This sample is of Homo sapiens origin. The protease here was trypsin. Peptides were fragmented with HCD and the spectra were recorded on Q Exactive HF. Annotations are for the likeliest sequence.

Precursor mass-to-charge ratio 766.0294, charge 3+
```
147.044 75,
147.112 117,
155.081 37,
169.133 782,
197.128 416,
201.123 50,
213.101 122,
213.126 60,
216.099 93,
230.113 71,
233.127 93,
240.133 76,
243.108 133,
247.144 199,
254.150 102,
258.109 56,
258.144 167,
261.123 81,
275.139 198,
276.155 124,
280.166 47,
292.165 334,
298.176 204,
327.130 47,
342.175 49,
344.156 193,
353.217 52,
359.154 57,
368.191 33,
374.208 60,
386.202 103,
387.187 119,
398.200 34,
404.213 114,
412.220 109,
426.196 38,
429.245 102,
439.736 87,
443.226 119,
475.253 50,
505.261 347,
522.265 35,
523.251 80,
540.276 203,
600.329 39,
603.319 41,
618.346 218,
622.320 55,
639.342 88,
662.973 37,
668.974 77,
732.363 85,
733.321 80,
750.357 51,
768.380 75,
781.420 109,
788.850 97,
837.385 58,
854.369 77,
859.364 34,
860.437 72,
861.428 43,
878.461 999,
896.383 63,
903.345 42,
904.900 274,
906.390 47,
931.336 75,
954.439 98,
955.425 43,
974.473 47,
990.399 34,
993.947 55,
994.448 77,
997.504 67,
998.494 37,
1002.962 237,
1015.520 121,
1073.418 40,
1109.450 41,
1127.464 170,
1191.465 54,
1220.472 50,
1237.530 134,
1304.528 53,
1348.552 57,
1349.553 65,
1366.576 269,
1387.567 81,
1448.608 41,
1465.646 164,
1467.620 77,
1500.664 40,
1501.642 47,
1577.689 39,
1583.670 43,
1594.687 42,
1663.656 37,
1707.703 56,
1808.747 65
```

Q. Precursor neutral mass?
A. (m/z − 1.00728) × 3 = 2295.066 Da.

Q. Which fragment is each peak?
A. [(147.112, "y(1)"), (276.155, "y(2)"), (404.213, "y(3)"), (505.261, "y(4)"), (618.346, "y(5)"), (878.461, "y(7)"), (439.736, "y(7)++"), (1015.520, "y(8)"), (1237.530, "y(9)"), (1366.576, "y(10)"), (1465.646, "y(11)"), (733.321, "y(11)++"), (854.369, "y(13)++"), (904.900, "y(14)++"), (954.439, "y(15)++"), (1002.962, "y(16)++"), (668.974, "y(16)+++"), (292.165, "b(2)"), (258.144, "y(2)-H2O"), (386.202, "y(3)-H2O"), (387.187, "y(3)-NH3"), (600.329, "y(5)-H2O"), (861.428, "y(7)-NH3"), (997.504, "y(8)-H2O"), (998.494, "y(8)-NH3"), (1348.552, "y(10)-H2O"), (1349.553, "y(10)-NH3"), (1448.608, "y(11)-NH3"), (788.850, "y(12)-NH3++"), (896.383, "y(14)-NH3++"), (993.947, "y(16)-H2O++"), (994.448, "y(16)-NH3++"), (275.139, "b(2)-NH3"), (169.133, "int PV-CO"), (197.128, "int PV"), (201.123, "int VT"), (216.099, "int TN"), (230.113, "int TQ"), (233.127, "int PY-CO"), (243.108, "int NQ"), (258.109, "int QE"), (261.123, "int PY"), (280.166, "int PVT-H2O"), (298.176, "int PVT"), (342.175, "int NQV"), (344.156, "int TNQ"), (359.154, "int TQE"), (374.208, "int PYL"), (412.220, "int PVTN"), (443.226, "int VTNQ"), (475.253, "int PYLT"), (540.276, "int PVTNQ"), (639.342, "int PVTNQV")]

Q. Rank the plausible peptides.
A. YKPVTNQVEC[Cysteinyl]HPYLTQEK (90%)